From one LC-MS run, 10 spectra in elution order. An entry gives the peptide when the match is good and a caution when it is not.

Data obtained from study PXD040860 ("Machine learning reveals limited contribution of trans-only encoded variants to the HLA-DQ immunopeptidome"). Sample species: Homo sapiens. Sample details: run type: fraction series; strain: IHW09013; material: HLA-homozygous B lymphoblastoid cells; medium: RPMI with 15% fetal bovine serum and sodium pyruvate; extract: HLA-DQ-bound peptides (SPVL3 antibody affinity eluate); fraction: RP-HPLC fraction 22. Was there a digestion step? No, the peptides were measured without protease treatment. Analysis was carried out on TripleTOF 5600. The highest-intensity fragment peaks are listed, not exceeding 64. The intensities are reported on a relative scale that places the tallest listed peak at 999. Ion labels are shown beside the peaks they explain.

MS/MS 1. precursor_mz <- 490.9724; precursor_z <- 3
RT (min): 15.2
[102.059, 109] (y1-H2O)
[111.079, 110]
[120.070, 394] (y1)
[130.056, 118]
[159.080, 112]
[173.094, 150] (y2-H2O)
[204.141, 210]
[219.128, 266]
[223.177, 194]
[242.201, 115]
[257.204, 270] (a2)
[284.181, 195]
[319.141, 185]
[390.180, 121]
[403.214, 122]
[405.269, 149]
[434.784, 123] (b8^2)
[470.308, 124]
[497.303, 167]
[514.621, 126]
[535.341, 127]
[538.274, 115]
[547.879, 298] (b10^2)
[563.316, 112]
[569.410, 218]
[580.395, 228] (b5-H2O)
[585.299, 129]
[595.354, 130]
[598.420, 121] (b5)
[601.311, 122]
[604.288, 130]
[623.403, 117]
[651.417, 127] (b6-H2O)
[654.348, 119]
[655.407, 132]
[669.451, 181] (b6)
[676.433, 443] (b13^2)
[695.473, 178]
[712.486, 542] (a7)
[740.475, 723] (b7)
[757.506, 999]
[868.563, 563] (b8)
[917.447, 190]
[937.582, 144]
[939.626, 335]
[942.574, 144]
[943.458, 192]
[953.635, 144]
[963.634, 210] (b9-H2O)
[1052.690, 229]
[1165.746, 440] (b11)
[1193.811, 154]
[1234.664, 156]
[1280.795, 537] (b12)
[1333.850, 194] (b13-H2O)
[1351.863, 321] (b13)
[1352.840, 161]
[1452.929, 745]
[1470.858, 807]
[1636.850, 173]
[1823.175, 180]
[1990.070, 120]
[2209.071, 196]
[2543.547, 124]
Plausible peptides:
  RKLLSAAKILADAT: fairly high
Precursor mass error: +1.6 ppm
Neutral mass: 1469.895 Da

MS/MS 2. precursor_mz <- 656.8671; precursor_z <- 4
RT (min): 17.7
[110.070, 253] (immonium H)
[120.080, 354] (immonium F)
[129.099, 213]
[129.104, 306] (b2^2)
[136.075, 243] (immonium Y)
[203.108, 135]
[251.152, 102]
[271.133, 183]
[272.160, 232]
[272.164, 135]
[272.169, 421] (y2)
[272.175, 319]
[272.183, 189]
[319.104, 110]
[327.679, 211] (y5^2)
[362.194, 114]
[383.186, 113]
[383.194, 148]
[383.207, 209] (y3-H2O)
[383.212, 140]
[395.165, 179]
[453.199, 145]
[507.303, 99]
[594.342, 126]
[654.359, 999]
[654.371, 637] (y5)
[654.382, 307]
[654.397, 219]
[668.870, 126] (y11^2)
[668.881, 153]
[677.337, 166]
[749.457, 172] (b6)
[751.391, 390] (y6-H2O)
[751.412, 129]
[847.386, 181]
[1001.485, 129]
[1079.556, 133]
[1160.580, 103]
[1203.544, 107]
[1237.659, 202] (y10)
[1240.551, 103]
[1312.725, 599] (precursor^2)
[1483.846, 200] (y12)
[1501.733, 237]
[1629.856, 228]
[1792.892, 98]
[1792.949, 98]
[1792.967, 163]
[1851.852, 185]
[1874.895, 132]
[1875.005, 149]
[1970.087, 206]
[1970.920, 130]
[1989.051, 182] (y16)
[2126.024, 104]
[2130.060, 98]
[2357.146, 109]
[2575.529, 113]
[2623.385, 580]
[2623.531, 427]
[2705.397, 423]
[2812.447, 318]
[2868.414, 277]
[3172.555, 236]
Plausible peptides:
  KKEIHLYQTFVVQLQDPREPR: fairly high
Precursor mass error: +6.0 ppm
Neutral mass: 2623.439 Da

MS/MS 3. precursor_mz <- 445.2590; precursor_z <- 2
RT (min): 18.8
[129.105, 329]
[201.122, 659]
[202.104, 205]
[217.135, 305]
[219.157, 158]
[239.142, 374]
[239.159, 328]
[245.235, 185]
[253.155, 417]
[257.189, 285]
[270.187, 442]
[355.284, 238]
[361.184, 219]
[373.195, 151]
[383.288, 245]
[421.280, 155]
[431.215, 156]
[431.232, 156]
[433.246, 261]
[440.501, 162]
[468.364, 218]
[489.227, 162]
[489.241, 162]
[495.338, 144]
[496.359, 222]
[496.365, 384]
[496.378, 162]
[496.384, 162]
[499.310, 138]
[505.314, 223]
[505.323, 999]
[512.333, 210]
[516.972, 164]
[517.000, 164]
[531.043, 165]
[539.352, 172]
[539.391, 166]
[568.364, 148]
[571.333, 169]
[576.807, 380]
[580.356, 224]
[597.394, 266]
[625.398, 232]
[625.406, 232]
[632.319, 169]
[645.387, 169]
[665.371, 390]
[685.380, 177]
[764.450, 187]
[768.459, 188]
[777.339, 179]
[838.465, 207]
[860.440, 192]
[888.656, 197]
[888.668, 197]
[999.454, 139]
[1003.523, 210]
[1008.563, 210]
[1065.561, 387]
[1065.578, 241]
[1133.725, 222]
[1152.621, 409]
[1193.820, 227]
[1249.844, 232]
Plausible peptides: unassigned
Neutral mass: 888.503 Da

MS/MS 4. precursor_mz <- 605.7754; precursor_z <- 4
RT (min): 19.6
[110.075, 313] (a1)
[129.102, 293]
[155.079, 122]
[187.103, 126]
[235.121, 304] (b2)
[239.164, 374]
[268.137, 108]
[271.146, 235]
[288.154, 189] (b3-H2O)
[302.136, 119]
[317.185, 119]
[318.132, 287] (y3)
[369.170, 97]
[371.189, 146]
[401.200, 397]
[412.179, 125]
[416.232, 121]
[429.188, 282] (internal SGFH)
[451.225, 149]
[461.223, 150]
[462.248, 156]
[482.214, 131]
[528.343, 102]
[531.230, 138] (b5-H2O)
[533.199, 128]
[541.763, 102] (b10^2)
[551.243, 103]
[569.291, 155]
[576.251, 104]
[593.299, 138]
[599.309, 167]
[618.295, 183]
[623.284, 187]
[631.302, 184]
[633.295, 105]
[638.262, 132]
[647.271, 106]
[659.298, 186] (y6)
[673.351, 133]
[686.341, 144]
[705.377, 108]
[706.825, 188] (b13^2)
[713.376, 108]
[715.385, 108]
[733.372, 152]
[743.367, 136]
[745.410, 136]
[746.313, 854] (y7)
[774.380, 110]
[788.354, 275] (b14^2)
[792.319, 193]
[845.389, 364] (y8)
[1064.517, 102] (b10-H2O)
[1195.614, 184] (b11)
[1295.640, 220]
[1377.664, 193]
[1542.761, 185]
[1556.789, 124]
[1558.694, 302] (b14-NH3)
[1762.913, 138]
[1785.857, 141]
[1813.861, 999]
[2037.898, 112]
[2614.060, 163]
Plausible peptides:
  HPAENGKSNFLNCYVSGFHPSD: fairly high
Precursor mass error: +3.0 ppm
Neutral mass: 2419.072 Da

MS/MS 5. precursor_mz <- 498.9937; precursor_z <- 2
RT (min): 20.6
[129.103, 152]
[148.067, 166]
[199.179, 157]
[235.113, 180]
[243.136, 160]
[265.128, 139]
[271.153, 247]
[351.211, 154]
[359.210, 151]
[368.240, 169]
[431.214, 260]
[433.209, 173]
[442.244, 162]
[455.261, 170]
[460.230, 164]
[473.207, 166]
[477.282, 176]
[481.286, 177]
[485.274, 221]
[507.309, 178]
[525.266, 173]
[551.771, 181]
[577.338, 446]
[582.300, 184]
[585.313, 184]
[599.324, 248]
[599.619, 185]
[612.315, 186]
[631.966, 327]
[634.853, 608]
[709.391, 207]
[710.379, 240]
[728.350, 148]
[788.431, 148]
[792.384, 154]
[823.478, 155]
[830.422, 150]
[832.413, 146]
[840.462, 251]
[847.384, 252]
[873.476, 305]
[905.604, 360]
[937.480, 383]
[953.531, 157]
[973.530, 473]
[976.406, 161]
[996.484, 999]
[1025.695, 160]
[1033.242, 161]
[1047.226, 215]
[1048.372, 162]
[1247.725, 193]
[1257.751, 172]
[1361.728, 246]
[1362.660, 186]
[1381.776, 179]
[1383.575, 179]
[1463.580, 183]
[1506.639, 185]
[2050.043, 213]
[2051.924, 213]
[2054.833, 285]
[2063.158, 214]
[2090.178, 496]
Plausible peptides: unassigned
Neutral mass: 995.973 Da

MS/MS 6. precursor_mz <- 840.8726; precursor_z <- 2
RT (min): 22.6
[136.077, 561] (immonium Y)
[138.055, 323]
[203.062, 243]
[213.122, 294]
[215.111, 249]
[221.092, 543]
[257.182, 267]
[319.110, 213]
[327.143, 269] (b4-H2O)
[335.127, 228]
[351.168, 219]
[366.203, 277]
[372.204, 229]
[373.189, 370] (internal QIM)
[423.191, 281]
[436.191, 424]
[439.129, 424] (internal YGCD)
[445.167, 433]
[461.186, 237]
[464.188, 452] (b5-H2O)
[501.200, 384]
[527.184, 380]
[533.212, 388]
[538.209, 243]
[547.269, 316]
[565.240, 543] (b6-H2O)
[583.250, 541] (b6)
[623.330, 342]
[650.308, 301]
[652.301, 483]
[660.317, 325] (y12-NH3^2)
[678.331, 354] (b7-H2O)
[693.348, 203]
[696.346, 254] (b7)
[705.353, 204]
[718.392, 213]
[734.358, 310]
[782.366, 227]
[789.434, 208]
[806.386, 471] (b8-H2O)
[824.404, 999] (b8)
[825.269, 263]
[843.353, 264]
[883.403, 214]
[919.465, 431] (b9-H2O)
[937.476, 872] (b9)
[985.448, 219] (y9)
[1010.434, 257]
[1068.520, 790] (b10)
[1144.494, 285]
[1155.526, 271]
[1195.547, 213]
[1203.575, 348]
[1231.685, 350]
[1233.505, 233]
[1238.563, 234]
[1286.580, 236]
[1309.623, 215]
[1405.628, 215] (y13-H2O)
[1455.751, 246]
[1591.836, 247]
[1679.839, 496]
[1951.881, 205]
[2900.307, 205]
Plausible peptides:
  EAGSHTIQIMYGCDVG: fairly high
Precursor mass error: +1.4 ppm
Neutral mass: 1679.731 Da

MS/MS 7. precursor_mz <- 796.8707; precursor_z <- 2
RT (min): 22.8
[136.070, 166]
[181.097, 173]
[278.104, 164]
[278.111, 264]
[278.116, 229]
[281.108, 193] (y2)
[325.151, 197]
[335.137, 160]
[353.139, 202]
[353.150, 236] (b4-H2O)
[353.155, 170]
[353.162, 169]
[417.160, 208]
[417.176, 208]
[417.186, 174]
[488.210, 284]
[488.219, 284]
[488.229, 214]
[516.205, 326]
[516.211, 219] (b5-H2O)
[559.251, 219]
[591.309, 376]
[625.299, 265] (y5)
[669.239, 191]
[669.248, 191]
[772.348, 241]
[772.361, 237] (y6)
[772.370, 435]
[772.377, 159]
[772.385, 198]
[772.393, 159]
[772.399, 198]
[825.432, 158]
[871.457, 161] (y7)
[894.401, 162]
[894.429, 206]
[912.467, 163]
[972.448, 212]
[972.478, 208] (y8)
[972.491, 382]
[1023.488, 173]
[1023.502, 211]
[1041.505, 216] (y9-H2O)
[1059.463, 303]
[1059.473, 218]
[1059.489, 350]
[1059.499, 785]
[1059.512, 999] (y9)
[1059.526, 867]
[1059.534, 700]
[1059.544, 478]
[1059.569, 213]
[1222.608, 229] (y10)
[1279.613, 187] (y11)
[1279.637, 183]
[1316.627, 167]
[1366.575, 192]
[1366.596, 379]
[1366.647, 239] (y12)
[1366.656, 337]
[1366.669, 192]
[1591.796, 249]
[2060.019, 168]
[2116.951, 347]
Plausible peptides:
  EPSGYSTVFRSTDF: high
Precursor mass error: +7.1 ppm
Neutral mass: 1591.727 Da

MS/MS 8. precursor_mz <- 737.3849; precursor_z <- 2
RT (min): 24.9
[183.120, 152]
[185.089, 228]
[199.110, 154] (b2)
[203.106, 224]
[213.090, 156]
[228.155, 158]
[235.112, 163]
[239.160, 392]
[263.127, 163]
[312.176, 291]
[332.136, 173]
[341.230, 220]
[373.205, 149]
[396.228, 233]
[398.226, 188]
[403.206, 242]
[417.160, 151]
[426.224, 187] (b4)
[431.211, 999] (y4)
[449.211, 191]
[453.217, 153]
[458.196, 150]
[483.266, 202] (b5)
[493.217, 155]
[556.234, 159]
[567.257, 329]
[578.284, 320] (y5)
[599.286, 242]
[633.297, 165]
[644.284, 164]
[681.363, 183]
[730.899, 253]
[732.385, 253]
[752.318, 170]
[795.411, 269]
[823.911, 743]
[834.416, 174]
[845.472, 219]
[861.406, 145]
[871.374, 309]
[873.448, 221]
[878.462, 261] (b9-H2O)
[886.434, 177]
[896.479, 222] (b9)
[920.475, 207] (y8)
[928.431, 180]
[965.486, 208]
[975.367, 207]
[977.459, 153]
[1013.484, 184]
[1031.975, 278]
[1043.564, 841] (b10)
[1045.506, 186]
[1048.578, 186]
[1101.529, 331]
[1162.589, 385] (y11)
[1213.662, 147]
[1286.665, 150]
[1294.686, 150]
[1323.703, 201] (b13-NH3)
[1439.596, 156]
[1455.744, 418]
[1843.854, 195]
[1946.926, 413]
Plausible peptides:
  TPLNGADKVFPSLD: high
Precursor mass error: +2.8 ppm
Neutral mass: 1472.755 Da

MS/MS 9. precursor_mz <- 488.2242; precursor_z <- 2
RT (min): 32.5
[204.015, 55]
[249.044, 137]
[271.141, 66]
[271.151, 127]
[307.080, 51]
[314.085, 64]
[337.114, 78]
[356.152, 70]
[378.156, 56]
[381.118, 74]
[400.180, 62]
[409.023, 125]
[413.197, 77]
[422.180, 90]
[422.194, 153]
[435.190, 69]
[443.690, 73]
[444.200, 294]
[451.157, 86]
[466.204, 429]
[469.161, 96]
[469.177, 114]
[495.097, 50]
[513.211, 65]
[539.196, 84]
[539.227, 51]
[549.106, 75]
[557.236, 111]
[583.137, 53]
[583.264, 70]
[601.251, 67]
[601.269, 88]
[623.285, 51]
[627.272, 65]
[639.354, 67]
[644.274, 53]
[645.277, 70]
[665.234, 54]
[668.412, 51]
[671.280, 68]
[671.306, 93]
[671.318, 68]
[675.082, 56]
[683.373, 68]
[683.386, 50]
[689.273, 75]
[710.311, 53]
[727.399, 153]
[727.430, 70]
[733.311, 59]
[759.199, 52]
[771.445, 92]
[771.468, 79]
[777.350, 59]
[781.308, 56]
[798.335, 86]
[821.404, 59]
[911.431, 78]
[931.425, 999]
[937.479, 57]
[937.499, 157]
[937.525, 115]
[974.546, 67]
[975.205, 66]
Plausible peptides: unidentified
Neutral mass: 974.434 Da

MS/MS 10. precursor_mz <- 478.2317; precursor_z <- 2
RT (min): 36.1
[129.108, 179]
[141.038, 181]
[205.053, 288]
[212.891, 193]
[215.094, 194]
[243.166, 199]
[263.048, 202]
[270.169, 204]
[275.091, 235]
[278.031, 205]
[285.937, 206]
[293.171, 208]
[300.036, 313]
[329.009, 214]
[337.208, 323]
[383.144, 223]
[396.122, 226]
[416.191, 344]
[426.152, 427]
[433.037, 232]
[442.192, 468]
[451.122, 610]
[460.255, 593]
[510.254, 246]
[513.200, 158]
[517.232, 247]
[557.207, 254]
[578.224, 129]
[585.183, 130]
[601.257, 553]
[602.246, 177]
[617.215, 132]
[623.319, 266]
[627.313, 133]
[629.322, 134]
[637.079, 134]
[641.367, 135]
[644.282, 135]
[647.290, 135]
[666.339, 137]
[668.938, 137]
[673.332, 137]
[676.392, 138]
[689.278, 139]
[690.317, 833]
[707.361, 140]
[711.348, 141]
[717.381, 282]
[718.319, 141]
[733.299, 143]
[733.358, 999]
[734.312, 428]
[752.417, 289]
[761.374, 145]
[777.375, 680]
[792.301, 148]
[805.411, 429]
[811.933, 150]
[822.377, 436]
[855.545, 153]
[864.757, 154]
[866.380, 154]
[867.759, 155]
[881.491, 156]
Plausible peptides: unidentified
Neutral mass: 954.449 Da